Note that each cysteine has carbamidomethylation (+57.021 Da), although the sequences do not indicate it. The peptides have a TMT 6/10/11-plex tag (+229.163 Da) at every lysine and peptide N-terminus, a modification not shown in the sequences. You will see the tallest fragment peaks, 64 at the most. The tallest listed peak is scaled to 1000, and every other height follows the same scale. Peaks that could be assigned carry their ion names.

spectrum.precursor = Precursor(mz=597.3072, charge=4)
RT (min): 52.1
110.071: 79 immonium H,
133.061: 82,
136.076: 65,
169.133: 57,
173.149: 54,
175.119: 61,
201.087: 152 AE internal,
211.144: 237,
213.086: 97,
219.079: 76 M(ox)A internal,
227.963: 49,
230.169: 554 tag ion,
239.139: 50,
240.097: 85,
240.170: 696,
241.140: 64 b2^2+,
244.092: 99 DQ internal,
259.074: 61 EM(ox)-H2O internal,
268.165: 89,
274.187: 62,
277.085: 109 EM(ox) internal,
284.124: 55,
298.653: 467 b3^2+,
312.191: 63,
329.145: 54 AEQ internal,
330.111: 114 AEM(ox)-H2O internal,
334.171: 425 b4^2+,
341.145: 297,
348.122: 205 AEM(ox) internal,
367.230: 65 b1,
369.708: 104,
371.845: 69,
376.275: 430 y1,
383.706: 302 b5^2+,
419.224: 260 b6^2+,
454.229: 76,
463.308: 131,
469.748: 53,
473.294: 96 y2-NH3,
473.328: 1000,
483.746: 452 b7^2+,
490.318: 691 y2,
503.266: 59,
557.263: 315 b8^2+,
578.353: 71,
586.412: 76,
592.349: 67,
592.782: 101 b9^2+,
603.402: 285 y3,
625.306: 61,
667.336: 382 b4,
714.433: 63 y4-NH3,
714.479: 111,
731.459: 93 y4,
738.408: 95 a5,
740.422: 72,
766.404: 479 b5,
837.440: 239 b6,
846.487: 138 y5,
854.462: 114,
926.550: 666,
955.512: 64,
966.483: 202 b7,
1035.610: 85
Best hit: HNDAVAEM(ox)AEQVDQLNK
Reliability: high
Mods: oxidation on M8
Elemental formula: C94[13C]8H166N26[15N]2O35S
Theoretical neutral mass: 2385.2000 Da
Mass error: -0.1 ppm
Matched intensity: 59%
Observed mass: 2385.200 Da
Order not fixed by the main ion series: E10-V12

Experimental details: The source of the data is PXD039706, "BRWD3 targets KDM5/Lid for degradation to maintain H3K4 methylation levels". The sample was obtained from Drosophila melanogaster. Conditions of this sample: material: embryos; time: 18-24 h after egg laying; extract: anti-HA immunoprecipitation; mixed conditions: BRWD3-HA IP and Oregon-R control IP, 3 replicates each. Enzyme: trypsin. Precursors were fragmented using HCD; instrument: Orbitrap Fusion.